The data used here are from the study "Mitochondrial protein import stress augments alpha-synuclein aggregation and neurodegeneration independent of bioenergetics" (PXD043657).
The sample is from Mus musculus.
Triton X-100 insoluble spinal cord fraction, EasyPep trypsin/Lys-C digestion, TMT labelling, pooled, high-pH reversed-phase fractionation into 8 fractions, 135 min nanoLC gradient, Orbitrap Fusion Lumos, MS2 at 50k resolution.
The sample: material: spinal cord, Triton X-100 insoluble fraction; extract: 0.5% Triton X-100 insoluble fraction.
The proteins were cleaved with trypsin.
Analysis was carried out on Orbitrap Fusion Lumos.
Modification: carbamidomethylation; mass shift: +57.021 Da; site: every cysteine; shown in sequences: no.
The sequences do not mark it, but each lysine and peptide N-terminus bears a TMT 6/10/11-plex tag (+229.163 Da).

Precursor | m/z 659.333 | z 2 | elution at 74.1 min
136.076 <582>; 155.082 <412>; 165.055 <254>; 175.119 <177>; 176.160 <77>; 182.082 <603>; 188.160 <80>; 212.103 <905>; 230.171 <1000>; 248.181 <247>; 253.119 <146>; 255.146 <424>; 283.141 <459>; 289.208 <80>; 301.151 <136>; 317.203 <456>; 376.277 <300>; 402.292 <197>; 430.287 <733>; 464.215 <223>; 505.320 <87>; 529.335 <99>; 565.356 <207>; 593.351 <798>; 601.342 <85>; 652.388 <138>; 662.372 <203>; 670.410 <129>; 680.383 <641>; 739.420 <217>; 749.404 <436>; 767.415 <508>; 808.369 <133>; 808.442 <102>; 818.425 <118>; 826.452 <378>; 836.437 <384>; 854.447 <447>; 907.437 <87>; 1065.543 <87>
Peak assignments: [(136.076, "immonium Y"), (155.082, "int. PG"), (182.082, "y1"), (212.103, "int. PGG"), (230.171, "whole tag"), (253.119, "y2"), (283.141, "int. PGGA"), (289.208, "a1"), (317.203, "b1"), (402.292, "a2"), (430.287, "b2"), (464.215, "y5"), (565.356, "a3"), (593.351, "b3"), (652.388, "a4"), (662.372, "b4-H2O"), (680.383, "b4"), (739.420, "a5"), (749.404, "b5-H2O"), (767.415, "b5"), (826.452, "a6"), (836.437, "b6-H2O"), (854.447, "b6"), (1065.543, "b9")]
Best hit: SLYSSSPGGAY - very strong, 99%
Modified residues: only the fixed ones | Monoisotopic mass: 1316.6451 Da | Intensity explained: 80% | Protein: Vimentin (Vim, P20152) | Position in protein: 51-61 | Measured neutral mass: 1316.651 Da | Stretches of unproven order: P7-G9